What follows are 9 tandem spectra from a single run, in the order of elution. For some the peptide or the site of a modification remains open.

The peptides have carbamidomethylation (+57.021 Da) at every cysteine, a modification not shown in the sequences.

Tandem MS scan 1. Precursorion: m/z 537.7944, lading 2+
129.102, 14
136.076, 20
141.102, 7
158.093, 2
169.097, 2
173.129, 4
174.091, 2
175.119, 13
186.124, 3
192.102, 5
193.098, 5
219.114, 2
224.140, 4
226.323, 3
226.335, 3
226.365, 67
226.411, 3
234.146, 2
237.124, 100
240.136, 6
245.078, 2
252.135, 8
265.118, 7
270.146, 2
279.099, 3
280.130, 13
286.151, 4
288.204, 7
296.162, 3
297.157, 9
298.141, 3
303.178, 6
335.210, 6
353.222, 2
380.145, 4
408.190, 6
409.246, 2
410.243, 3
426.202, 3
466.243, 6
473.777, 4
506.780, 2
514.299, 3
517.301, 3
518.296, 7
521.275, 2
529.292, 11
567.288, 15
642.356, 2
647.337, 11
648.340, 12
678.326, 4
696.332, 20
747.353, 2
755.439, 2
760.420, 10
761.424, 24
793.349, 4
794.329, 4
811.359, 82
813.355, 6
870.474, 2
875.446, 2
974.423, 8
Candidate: AKDLTEEIR, high, 90%
Share of listed intensity explained: 10% | Protein match: Disrupted in schizophrenia 1 protein (DISC1, Q9NRI5) | Location: 604-612
Fragment matches:
129.102, 14 <none>
136.076, 20 <none>
141.102, 7 <none>
158.093, 2 <y1-NH3>
169.097, 2 <none>
173.129, 4 <none>
174.091, 2 <none>
175.119, 13 <y1>
186.124, 3 <none>
192.102, 5 <none>
193.098, 5 <none>
219.114, 2 <none>
224.140, 4 <none>
226.323, 3 <none>
226.335, 3 <none>
226.365, 67 <none>
226.411, 3 <none>
234.146, 2 <none>
237.124, 100 <none>
240.136, 6 <none>
245.078, 2 <none>
252.135, 8 <none>
265.118, 7 <none>
270.146, 2 <none>
279.099, 3 <none>
280.130, 13 <none>
286.151, 4 <none>
288.204, 7 <y2>
296.162, 3 <none>
297.157, 9 <b3-H2O>
298.141, 3 <b3-NH3>
303.178, 6 <none>
335.210, 6 <none>
353.222, 2 <none>
380.145, 4 <none>
408.190, 6 <none>
409.246, 2 <none>
410.243, 3 <b4-H2O>
426.202, 3 <none>
466.243, 6 <none>
473.777, 4 <none>
506.780, 2 <none>
514.299, 3 <none>
517.301, 3 <none>
518.296, 7 <none>
521.275, 2 <none>
529.292, 11 <none>
567.288, 15 <none>
642.356, 2 <none>
647.337, 11 <y5>
648.340, 12 <none>
678.326, 4 <none>
696.332, 20 <none>
747.353, 2 <none>
755.439, 2 <none>
760.420, 10 <y6>
761.424, 24 <none>
793.349, 4 <none>
794.329, 4 <none>
811.359, 82 <none>
813.355, 6 <none>
870.474, 2 <none>
875.446, 2 <y7>
974.423, 8 <none>

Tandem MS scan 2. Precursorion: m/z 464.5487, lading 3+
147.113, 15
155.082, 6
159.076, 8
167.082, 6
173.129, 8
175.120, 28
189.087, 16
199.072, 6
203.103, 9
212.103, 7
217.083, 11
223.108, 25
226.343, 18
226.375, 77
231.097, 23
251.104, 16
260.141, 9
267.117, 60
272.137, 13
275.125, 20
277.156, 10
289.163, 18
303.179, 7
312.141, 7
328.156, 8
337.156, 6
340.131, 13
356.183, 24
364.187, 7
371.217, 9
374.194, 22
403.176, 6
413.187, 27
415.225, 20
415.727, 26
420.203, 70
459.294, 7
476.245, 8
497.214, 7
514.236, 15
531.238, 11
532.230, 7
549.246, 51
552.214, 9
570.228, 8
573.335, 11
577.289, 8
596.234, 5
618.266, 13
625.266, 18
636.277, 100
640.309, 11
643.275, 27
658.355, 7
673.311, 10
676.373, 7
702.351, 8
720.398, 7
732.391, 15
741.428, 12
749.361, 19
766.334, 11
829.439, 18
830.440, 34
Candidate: (fo)-NTRNEISEMNR, high, 85%
Share of listed intensity explained: 37% | Protein match: Keratin, type II cytoskeletal 7 (KRT7, P08729) | Location: 303-313
Fragment matches:
147.113, 15 <none>
155.082, 6 <none>
159.076, 8 <none>
167.082, 6 <none>
173.129, 8 <none>
175.120, 28 <y1>
189.087, 16 <none>
199.072, 6 <none>
203.103, 9 <none>
212.103, 7 <none>
217.083, 11 <none>
223.108, 25 <none>
226.343, 18 <none>
226.375, 77 <none>
231.097, 23 <none>
251.104, 16 <none>
260.141, 9 <none>
267.117, 60 <none>
272.137, 13 <y2-NH3>
275.125, 20 <y4²⁺>
277.156, 10 <none>
289.163, 18 <y2>
303.179, 7 <none>
312.141, 7 <none>
328.156, 8 <none>
337.156, 6 <none>
340.131, 13 <none>
356.183, 24 <none>
364.187, 7 <none>
371.217, 9 <none>
374.194, 22 <none>
403.176, 6 <y3-NH3>
413.187, 27 <none>
415.225, 20 <none>
415.727, 26 <none>
420.203, 70 <y3>
459.294, 7 <none>
476.245, 8 <none>
497.214, 7 <b4-NH3>
514.236, 15 <b4>
531.238, 11 <y4-H2O>
532.230, 7 <none>
549.246, 51 <y4>
552.214, 9 <none>
570.228, 8 <none>
573.335, 11 <none>
577.289, 8 <none>
596.234, 5 <none>
618.266, 13 <y5-H2O>
625.266, 18 <b5-H2O>
636.277, 100 <y5>
640.309, 11 <none>
643.275, 27 <b5>
658.355, 7 <none>
673.311, 10 <none>
676.373, 7 <none>
702.351, 8 <none>
720.398, 7 <none>
732.391, 15 <none>
741.428, 12 <none>
749.361, 19 <y6>
766.334, 11 <none>
829.439, 18 <none>
830.440, 34 <none>

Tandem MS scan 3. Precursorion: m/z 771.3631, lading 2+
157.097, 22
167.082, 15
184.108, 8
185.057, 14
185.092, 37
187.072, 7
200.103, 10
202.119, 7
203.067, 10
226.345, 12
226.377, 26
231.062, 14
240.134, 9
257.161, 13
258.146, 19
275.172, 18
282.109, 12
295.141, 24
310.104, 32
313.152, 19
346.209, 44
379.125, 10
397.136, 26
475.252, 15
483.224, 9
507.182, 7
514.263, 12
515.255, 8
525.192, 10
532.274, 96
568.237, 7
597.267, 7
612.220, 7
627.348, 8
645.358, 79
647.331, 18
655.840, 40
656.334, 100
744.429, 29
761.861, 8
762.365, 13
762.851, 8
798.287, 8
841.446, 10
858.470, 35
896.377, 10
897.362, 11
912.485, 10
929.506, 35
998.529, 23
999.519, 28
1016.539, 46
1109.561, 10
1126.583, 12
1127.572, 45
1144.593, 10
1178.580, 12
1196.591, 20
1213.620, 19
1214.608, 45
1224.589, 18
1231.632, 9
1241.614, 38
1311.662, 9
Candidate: no peptide assigned

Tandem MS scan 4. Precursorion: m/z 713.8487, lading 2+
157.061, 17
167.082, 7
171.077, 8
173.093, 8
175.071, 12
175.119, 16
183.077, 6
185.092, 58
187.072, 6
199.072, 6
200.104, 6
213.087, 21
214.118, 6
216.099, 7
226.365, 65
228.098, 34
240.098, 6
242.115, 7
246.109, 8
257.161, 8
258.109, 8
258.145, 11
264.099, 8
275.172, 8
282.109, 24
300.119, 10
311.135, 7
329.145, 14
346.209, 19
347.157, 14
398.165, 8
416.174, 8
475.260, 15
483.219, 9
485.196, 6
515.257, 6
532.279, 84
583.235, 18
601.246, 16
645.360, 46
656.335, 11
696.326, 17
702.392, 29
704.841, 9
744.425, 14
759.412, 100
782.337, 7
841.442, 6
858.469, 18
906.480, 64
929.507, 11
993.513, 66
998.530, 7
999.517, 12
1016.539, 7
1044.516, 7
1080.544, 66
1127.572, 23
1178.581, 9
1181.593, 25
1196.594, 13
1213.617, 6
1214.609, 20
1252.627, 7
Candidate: SSATSSFGGLGGGSVR, very high, 99%
Share of listed intensity explained: 44% | Protein match: Keratin, type I cytoskeletal 19 (KRT19, P08727) | Location: 9-24
Fragment matches:
157.061, 17 <b2-H2O>
167.082, 7 <none>
171.077, 8 <none>
173.093, 8 <int. AT>
175.071, 12 <b2>
175.119, 16 <y1>
183.077, 6 <none>
185.092, 58 <none>
187.072, 6 <none>
199.072, 6 <none>
200.104, 6 <none>
213.087, 21 <none>
214.118, 6 <none>
216.099, 7 <none>
226.365, 65 <none>
228.098, 34 <b3-H2O>
240.098, 6 <none>
242.115, 7 <none>
246.109, 8 <b3>
257.161, 8 <y2-NH3>
258.109, 8 <none>
258.145, 11 <none>
264.099, 8 <none>
275.172, 8 <none>
282.109, 24 <none>
300.119, 10 <none>
311.135, 7 <none>
329.145, 14 <b4-H2O>
346.209, 19 <none>
347.157, 14 <b4>
398.165, 8 <none>
416.174, 8 <b5-H2O>
475.260, 15 <y5>
483.219, 9 <none>
485.196, 6 <none>
515.257, 6 <y6-NH3>
532.279, 84 <none>
583.235, 18 <none>
601.246, 16 <none>
645.360, 46 <none>
656.335, 11 <none>
696.326, 17 <none>
702.392, 29 <y8>
704.841, 9 <precursor-H2O²⁺>
744.425, 14 <none>
759.412, 100 <y9>
782.337, 7 <b9>
841.442, 6 <none>
858.469, 18 <none>
906.480, 64 <y10>
929.507, 11 <none>
993.513, 66 <y11>
998.530, 7 <none>
999.517, 12 <none>
1016.539, 7 <none>
1044.516, 7 <none>
1080.544, 66 <y12>
1127.572, 23 <none>
1178.581, 9 <none>
1181.593, 25 <y13>
1196.594, 13 <none>
1213.617, 6 <none>
1214.609, 20 <none>
1252.627, 7 <y14>

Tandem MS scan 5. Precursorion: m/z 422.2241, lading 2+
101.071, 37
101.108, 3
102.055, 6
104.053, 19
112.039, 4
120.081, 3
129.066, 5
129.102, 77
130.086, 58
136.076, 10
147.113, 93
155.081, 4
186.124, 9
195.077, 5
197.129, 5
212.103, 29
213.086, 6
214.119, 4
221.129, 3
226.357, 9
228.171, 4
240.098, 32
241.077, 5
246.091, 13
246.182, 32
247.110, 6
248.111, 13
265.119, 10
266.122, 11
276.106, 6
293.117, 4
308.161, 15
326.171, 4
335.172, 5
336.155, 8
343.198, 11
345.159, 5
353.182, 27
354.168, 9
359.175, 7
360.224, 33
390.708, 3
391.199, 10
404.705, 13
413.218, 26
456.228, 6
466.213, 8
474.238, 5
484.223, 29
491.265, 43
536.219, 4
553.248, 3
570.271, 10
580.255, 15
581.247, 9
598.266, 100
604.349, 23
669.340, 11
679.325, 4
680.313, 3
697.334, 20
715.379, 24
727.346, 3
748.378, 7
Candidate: QM(ox)PPQVK, moderate, 70%; alternatively QMP(ox)PQVK, very low, 10%; alternatively QMPP(ox)QVK, very low, 10%
The peaks do not settle the modification site.
Protein match: Retroelement silencing factor 1 (RESF1, Q9HCM1) | Location: 1569-1575
Fragment matches, assuming the first:
101.071, 37 <a1>
101.108, 3 <imm K>
102.055, 6 <none>
104.053, 19 <imm M>
112.039, 4 <none>
120.081, 3 <none>
129.066, 5 <none>
129.102, 77 <y1-H2O>
130.086, 58 <y1-NH3>
136.076, 10 <none>
147.113, 93 <y1>
155.081, 4 <none>
186.124, 9 <none>
195.077, 5 <none>
197.129, 5 <none>
212.103, 29 <b2-CH4SO>
213.086, 6 <none>
214.119, 4 <none>
221.129, 3 <none>
226.357, 9 <none>
228.171, 4 <y2-H2O>
240.098, 32 <none>
241.077, 5 <none>
246.091, 13 <none>
246.182, 32 <y2>
247.110, 6 <none>
248.111, 13 <none>
265.119, 10 <none>
266.122, 11 <none>
276.106, 6 <none>
293.117, 4 <none>
308.161, 15 <none>
326.171, 4 <none>
335.172, 5 <none>
336.155, 8 <none>
343.198, 11 <none>
345.159, 5 <a3>
353.182, 27 <none>
354.168, 9 <none>
359.175, 7 <none>
360.224, 33 <none>
390.708, 3 <none>
391.199, 10 <none>
404.705, 13 <none>
413.218, 26 <precursor-H2O²⁺>
456.228, 6 <none>
466.213, 8 <none>
474.238, 5 <none>
484.223, 29 <none>
491.265, 43 <none>
536.219, 4 <none>
553.248, 3 <none>
570.271, 10 <a5>
580.255, 15 <b5-H2O>
581.247, 9 <none>
598.266, 100 <b5>
604.349, 23 <none>
669.340, 11 <a6>
679.325, 4 <b6-H2O>
680.313, 3 <b6-NH3>
697.334, 20 <b6>
715.379, 24 <y6>
727.346, 3 <none>
748.378, 7 <none>

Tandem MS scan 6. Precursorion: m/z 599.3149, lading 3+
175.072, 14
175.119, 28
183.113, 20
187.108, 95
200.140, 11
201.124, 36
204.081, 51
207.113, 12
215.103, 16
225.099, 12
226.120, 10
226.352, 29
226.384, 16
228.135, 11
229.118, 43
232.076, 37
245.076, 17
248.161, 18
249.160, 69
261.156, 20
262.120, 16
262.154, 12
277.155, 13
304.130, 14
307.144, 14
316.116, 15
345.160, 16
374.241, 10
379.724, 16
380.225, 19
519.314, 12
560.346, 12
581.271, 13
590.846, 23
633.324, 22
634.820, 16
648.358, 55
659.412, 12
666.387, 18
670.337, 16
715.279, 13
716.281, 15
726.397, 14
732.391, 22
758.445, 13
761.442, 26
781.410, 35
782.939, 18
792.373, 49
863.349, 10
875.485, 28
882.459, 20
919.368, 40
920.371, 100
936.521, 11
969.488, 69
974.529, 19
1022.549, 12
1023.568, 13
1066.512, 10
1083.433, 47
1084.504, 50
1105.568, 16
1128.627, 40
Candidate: CAIVSHPADSVVSVLNK, moderate, 75%
Fragment matches:
175.072, 14 <none>
175.119, 28 <none>
183.113, 20 <none>
187.108, 95 <none>
200.140, 11 <none>
201.124, 36 <none>
204.081, 51 <a2>
207.113, 12 <none>
215.103, 16 <none>
225.099, 12 <none>
226.120, 10 <none>
226.352, 29 <none>
226.384, 16 <none>
228.135, 11 <none>
229.118, 43 <none>
232.076, 37 <b2>
245.076, 17 <none>
248.161, 18 <none>
249.160, 69 <none>
261.156, 20 <y2>
262.120, 16 <none>
262.154, 12 <none>
277.155, 13 <none>
304.130, 14 <none>
307.144, 14 <none>
316.116, 15 <none>
345.160, 16 <b3>
374.241, 10 <y3>
379.724, 16 <none>
380.225, 19 <none>
519.314, 12 <none>
560.346, 12 <y5>
581.271, 13 <none>
590.846, 23 <none>
633.324, 22 <none>
634.820, 16 <none>
648.358, 55 <none>
659.412, 12 <y6>
666.387, 18 <none>
670.337, 16 <none>
715.279, 13 <none>
716.281, 15 <none>
726.397, 14 <y14²⁺>
732.391, 22 <none>
758.445, 13 <none>
761.442, 26 <none>
781.410, 35 <none>
782.939, 18 <y15²⁺>
792.373, 49 <none>
863.349, 10 <none>
875.485, 28 <none>
882.459, 20 <none>
919.368, 40 <none>
920.371, 100 <none>
936.521, 11 <none>
969.488, 69 <none>
974.529, 19 <none>
1022.549, 12 <none>
1023.568, 13 <none>
1066.512, 10 <none>
1083.433, 47 <none>
1084.504, 50 <none>
1105.568, 16 <none>
1128.627, 40 <y11>

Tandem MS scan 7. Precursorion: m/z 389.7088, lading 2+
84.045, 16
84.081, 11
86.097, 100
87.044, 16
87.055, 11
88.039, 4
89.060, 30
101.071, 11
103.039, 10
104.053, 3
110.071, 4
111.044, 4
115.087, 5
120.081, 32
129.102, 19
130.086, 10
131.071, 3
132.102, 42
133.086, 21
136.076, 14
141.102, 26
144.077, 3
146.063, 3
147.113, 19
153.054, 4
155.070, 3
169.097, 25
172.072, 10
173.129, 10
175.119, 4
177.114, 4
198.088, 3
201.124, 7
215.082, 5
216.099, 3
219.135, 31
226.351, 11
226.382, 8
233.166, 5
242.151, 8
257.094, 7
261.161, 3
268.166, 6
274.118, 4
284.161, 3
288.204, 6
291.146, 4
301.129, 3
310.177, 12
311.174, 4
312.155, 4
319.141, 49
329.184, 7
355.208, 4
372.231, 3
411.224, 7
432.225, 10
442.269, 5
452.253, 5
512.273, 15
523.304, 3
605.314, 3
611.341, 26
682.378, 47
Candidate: NGFIQSL, high, 95%
Share of listed intensity explained: 43% | Protein match: Immunoglobulin G-binding protein A (spa, P38507)
Fragment matches:
84.045, 16 <imm Q-NH3>
84.081, 11 <none>
86.097, 100 <imm L/I>
87.044, 16 <none>
87.055, 11 <a1>
88.039, 4 <none>
89.060, 30 <none>
101.071, 11 <imm Q>
103.039, 10 <none>
104.053, 3 <none>
110.071, 4 <none>
111.044, 4 <none>
115.087, 5 <none>
120.081, 32 <imm F>
129.102, 19 <none>
130.086, 10 <none>
131.071, 3 <none>
132.102, 42 <y1>
133.086, 21 <none>
136.076, 14 <none>
141.102, 26 <none>
144.077, 3 <a2>
146.063, 3 <none>
147.113, 19 <none>
153.054, 4 <none>
155.070, 3 <none>
169.097, 25 <none>
172.072, 10 <b2>
173.129, 10 <none>
175.119, 4 <none>
177.114, 4 <none>
198.088, 3 <none>
201.124, 7 <y2-H2O>
215.082, 5 <none>
216.099, 3 <none>
219.135, 31 <y2>
226.351, 11 <none>
226.382, 8 <none>
233.166, 5 <none>
242.151, 8 <none>
257.094, 7 <none>
261.161, 3 <none>
268.166, 6 <none>
274.118, 4 <none>
284.161, 3 <none>
288.204, 6 <none>
291.146, 4 <a3>
301.129, 3 <b3-H2O>
310.177, 12 <none>
311.174, 4 <none>
312.155, 4 <none>
319.141, 49 <b3>
329.184, 7 <y3-H2O>
355.208, 4 <none>
372.231, 3 <none>
411.224, 7 <none>
432.225, 10 <b4>
442.269, 5 <y4-H2O>
452.253, 5 <none>
512.273, 15 <none>
523.304, 3 <none>
605.314, 3 <none>
611.341, 26 <none>
682.378, 47 <none>

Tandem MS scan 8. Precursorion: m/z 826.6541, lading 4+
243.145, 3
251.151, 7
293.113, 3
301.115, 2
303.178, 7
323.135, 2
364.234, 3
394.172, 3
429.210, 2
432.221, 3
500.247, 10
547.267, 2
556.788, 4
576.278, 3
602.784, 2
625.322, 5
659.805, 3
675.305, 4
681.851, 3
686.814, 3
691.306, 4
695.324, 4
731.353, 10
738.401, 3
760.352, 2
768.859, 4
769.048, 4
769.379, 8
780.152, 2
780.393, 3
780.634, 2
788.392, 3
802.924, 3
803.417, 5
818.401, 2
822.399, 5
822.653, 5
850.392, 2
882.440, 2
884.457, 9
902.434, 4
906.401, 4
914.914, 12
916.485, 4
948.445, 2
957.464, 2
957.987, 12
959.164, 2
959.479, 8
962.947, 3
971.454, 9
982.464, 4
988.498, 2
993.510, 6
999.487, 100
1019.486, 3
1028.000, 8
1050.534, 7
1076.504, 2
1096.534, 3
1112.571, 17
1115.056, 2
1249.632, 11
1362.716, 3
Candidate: ADNKFN(deam)KEQQNAFYEILHLPNLNEEQR, very high, 98%
Share of listed intensity explained: 88% | Protein match: Immunoglobulin G-binding protein A (spa, P38507) | Location: 212-238
Fragment matches:
243.145, 3 <int. NK>
251.151, 7 <int. LH>
293.113, 3 <int. YE>
301.115, 2 <b3>
303.178, 7 <y2>
323.135, 2 <none>
364.234, 3 <int. ILH>
394.172, 3 <none>
429.210, 2 <b4>
432.221, 3 <y3>
500.247, 10 <y8²⁺>
547.267, 2 <none>
556.788, 4 <y9²⁺>
576.278, 3 <b5>
602.784, 2 <b10²⁺>
625.322, 5 <y10²⁺>
659.805, 3 <b11²⁺>
675.305, 4 <y5>
681.851, 3 <none>
686.814, 3 <b12-NH3²⁺>
691.306, 4 <b6>
695.324, 4 <b12²⁺>
731.353, 10 <b18³⁺>
738.401, 3 <y12²⁺>
760.352, 2 <b13-NH3²⁺>
768.859, 4 <b13²⁺>
769.048, 4 <b19³⁺>
769.379, 8 <b19³⁺ iso1>
780.152, 2 <none>
780.393, 3 <none>
780.634, 2 <none>
788.392, 3 <y6>
802.924, 3 <y13²⁺>
803.417, 5 <none>
818.401, 2 <none>
822.399, 5 <precursor-NH3⁴⁺>
822.653, 5 <precursor-NH3⁴⁺ iso1>
850.392, 2 <b14²⁺>
882.440, 2 <none>
884.457, 9 <y14²⁺>
902.434, 4 <y7>
906.401, 4 <b15-NH3²⁺>
914.914, 12 <b15²⁺>
916.485, 4 <none>
948.445, 2 <b8>
957.464, 2 <none>
957.987, 12 <y15²⁺>
959.164, 2 <none>
959.479, 8 <none>
962.947, 3 <b16-NH3²⁺>
971.454, 9 <b16²⁺>
982.464, 4 <y8-NH3>
988.498, 2 <none>
993.510, 6 <y16²⁺>
999.487, 100 <y8>
1019.486, 3 <b17-NH3²⁺>
1028.000, 8 <b17²⁺>
1050.534, 7 <y17²⁺>
1076.504, 2 <b9>
1096.534, 3 <b18²⁺>
1112.571, 17 <y9>
1115.056, 2 <none>
1249.632, 11 <y10>
1362.716, 3 <y11>

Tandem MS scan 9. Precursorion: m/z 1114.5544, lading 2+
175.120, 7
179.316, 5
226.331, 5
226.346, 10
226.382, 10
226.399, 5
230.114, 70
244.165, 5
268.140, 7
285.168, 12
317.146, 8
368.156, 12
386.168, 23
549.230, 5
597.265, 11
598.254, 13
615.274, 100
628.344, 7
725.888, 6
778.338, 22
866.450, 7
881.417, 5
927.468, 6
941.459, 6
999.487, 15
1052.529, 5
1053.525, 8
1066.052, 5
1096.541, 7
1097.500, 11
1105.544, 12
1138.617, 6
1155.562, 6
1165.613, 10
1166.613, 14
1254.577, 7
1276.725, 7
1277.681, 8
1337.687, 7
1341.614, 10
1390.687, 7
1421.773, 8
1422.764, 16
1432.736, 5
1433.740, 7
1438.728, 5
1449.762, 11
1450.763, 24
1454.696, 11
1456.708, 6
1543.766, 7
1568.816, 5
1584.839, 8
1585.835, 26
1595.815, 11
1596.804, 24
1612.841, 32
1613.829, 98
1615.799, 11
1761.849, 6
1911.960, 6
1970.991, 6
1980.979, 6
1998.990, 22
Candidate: QTSSTPSSLALTSAS(ph)RIRER, very low, 20%; alternatively QTSSTPSSLALTS(ph)ASRIRER, very low, 10%
The peaks do not settle the modification site.
Fragment matches, assuming the first:
175.120, 7 <y1>
179.316, 5 <none>
226.331, 5 <none>
226.346, 10 <none>
226.382, 10 <none>
226.399, 5 <none>
230.114, 70 <b2>
244.165, 5 <none>
268.140, 7 <none>
285.168, 12 <none>
317.146, 8 <b3>
368.156, 12 <none>
386.168, 23 <b4-H2O>
549.230, 5 <none>
597.265, 11 <none>
598.254, 13 <none>
615.274, 100 <none>
628.344, 7 <none>
725.888, 6 <none>
778.338, 22 <none>
866.450, 7 <none>
881.417, 5 <none>
927.468, 6 <none>
941.459, 6 <none>
999.487, 15 <none>
1052.529, 5 <none>
1053.525, 8 <none>
1066.052, 5 <none>
1096.541, 7 <none>
1097.500, 11 <none>
1105.544, 12 <precursor-H2O²⁺>
1138.617, 6 <none>
1155.562, 6 <y9>
1165.613, 10 <none>
1166.613, 14 <none>
1254.577, 7 <none>
1276.725, 7 <none>
1277.681, 8 <none>
1337.687, 7 <none>
1341.614, 10 <none>
1390.687, 7 <none>
1421.773, 8 <none>
1422.764, 16 <none>
1432.736, 5 <none>
1433.740, 7 <none>
1438.728, 5 <none>
1449.762, 11 <none>
1450.763, 24 <none>
1454.696, 11 <none>
1456.708, 6 <none>
1543.766, 7 <none>
1568.816, 5 <none>
1584.839, 8 <none>
1585.835, 26 <none>
1595.815, 11 <none>
1596.804, 24 <none>
1612.841, 32 <none>
1613.829, 98 <none>
1615.799, 11 <none>
1761.849, 6 <none>
1911.960, 6 <y17>
1970.991, 6 <none>
1980.979, 6 <y18-H2O>
1998.990, 22 <y18>

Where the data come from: The sample material stems from Homo sapiens. The study tests whether a molecular glue-based PROTAC (CV2a), linking a 14-3-3/ERα stabilizer to a VHL ligand, stabilizes the 14-3-3/ERα complex in cells. MCF7 cells were treated with vehicle (DMSO) or 10 µM CV2a for 6 or 24 h, and endogenous 14-3-3 was immunoprecipitated and its interactors were profiled by label-free LC-MS/MS. Sample details: strain: MCF7; material: cells; extract: pan-14-3-3 immunoprecipitation. The proteins had been digested by trypsin. The peptide ions were fragmented by HCD; the mass spectrometer was Orbitrap Exploris 480.